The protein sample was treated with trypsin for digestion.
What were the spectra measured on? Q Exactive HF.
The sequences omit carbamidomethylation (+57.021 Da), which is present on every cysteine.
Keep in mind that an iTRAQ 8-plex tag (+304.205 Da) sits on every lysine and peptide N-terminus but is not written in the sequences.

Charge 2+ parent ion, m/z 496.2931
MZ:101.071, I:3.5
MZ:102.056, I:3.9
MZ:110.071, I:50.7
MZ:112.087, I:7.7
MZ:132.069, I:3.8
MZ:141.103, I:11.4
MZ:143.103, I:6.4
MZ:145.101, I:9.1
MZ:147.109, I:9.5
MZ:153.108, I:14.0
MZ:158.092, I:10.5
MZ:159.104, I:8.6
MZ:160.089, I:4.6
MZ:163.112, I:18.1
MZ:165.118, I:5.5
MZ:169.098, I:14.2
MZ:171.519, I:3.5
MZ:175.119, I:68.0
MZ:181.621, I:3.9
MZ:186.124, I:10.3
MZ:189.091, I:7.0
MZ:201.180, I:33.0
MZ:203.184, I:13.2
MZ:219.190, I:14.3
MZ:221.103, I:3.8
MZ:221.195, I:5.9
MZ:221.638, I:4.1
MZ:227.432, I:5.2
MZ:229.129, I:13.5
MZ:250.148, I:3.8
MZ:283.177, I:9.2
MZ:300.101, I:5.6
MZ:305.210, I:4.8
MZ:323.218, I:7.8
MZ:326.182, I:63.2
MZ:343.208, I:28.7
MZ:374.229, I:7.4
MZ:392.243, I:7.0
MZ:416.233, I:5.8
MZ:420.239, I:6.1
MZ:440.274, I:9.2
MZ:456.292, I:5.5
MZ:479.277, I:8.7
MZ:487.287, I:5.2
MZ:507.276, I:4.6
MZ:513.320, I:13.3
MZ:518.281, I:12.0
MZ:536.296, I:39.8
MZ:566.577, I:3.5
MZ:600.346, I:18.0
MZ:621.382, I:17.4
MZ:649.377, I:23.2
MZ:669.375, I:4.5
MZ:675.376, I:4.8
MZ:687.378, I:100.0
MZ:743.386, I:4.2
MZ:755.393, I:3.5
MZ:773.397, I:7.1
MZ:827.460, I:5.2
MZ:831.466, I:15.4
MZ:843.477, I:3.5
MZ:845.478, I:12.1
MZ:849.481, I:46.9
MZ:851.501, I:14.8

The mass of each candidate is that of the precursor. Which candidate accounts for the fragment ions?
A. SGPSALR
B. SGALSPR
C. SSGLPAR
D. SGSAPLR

The answer is C, SSGLPAR.

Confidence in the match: 95%
Matched peaks: imm R-17 at 112.087, y1-17 at 158.092, y1 at 175.119, y2-17 at 229.129, whole tag at 305.210, y3-17 at 326.182, y3 at 343.208, b1 at 392.243, y4 at 456.292, b2 at 479.277, precursor-18^2 at 487.287, y5 at 513.320, b3-18 at 518.281, b3 at 536.296, y6 at 600.346, a4 at 621.382, b4 at 649.377